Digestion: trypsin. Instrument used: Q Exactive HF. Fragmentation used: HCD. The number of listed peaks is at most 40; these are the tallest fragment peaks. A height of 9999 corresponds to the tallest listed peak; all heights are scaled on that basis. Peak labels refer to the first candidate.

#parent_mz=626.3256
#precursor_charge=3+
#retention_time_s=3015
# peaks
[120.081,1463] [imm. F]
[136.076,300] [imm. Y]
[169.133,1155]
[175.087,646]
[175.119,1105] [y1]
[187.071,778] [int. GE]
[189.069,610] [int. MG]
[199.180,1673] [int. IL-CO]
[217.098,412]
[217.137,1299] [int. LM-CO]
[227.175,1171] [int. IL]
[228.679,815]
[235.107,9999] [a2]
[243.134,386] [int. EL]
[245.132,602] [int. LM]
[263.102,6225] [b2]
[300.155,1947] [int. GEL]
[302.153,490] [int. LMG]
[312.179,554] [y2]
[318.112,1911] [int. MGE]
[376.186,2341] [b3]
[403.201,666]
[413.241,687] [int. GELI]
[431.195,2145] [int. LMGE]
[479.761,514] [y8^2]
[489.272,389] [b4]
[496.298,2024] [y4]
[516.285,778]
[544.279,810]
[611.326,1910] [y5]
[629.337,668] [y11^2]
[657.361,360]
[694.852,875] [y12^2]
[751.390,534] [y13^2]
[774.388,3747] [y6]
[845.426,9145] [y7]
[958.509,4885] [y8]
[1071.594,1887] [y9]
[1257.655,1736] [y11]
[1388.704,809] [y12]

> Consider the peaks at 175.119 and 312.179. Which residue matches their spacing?
Taking the difference yields 137.060, in agreement with histidine (H), residue mass 137.059.

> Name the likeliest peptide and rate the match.
DFILMGELIAYDALHR
How sure: 99%

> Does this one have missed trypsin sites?
No missed cleavages.

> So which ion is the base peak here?
That's a2 at m/z 235.107, in other words the first 2 residues (DF), charge 1+, minus CO.

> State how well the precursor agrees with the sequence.
Theory gives m/z 626.3257; the error is then -0.2 ppm.